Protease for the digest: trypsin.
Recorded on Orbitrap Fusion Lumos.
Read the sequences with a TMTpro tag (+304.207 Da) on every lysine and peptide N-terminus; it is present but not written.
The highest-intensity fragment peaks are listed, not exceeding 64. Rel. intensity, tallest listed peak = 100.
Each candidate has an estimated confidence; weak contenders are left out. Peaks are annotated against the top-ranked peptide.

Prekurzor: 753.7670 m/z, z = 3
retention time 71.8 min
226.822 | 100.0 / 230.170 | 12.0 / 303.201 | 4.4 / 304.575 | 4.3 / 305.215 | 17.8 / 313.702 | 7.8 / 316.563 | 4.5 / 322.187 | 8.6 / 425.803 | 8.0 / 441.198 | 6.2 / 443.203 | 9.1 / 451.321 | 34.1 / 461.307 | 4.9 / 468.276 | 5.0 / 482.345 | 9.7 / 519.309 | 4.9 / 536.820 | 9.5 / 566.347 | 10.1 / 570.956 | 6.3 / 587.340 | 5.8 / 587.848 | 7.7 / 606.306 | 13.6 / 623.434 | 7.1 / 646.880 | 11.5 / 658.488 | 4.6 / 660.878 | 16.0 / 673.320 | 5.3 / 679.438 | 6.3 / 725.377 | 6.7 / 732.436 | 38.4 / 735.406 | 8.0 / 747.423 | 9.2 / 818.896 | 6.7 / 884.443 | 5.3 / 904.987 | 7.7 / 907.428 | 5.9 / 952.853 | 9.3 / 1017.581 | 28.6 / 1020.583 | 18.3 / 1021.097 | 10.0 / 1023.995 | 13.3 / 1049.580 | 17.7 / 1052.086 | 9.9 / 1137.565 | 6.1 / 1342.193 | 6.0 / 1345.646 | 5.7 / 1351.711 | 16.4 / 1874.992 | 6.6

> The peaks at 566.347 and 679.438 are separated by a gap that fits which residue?
gap=113.091; residue=leucine or isoleucine (L/I); residue mass=113.084

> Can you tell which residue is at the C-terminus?
K (lysine).

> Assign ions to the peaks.
m/z 451.32: y1+
m/z 566.35: y2+
m/z 679.44: y3+
m/z 468.28: b1+
m/z 536.82: b4++
m/z 587.34: b5++
m/z 660.88: b6++
m/z 904.99: b10++
m/z 732.44: precursor-CH4SO+++
m/z 305.22: intact tag

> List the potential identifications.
{"YGKDTFLM(ox)IDK": "secure"}